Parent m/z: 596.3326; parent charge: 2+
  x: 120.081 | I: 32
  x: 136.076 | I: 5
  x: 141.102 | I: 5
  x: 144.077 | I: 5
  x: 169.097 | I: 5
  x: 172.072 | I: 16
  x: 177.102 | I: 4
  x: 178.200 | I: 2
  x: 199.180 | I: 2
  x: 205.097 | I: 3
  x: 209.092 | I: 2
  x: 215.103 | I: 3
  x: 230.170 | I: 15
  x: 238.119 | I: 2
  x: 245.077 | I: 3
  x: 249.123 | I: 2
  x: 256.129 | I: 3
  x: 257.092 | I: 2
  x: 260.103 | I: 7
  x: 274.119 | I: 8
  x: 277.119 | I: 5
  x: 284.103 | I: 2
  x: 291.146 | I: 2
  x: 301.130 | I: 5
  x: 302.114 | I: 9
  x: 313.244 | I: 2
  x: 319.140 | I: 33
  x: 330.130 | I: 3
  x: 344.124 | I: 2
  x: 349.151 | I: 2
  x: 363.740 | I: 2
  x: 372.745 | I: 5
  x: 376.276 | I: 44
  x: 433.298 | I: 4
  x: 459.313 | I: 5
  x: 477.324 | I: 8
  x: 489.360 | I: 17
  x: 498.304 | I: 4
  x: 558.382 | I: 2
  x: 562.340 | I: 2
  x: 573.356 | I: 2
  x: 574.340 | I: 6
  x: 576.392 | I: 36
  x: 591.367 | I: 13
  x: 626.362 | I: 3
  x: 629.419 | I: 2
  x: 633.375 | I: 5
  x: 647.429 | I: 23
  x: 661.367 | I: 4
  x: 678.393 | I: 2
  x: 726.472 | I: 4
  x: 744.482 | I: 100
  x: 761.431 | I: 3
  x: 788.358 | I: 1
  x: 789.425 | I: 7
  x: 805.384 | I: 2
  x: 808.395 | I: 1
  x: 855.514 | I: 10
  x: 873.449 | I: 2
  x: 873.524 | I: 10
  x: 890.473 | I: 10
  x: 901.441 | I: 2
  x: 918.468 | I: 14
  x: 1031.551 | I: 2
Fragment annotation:
| m/z | ion |
|---|---|
| 376.276 | y(1) |
| 489.360 | y(2) |
| 576.392 | y(3) |
| 647.429 | y(4) |
| 744.482 | y(5) |
| 372.745 | y(5)^2 |
| 873.524 | y(6) |
| 172.072 | b(2) |
| 319.140 | b(3) |
| 558.382 | y(3)-H2O |
| 629.419 | y(4)-H2O |
| 726.472 | y(5)-H2O |
| 363.740 | y(5)-H2O^2 |
| 855.514 | y(6)-H2O |
| 301.130 | b(3)-H2O |
| 302.114 | b(3)-NH3 |
| 144.077 | a(2) |
| 291.146 | a(3) |
| 141.102 | int(PA-CO) |
| 169.097 | int(PA) |
| 177.102 | int(GF-CO) |
| 205.097 | int(GF) |
| 238.119 | int(PAS-H2O) |
| 249.123 | int(FE-CO) |
| 256.129 | int(PAS) |
| 277.119 | int(FE) |
| 120.081 | immonium F |
| 230.170 | whole tag |
Shortlist:
* NGFEPASLK[TMT6plex] [0.99]
Mods: a TMT 6/10/11-plex tag on K9; Monoisotopic mass: 1190.6498 Da; Precursor error: +0.7 ppm; Explained intensity: 73%; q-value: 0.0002; Precursor neutral mass: 1190.651 Da; Order taken from the database: N1-G2

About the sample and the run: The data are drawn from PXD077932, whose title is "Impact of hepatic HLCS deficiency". The sample under study is from Mus musculus. Sample conditions: run type: fraction series; material: liver; genotype: Hlcs floxed; time: 24 h fasted; tmt mix: eGFP-injected control and iCre-injected Hlcs liver knockout; fraction: 18. The digest was prepared with trypsin. The instrument was Orbitrap Fusion Lumos, and the fragmentation method was HCD.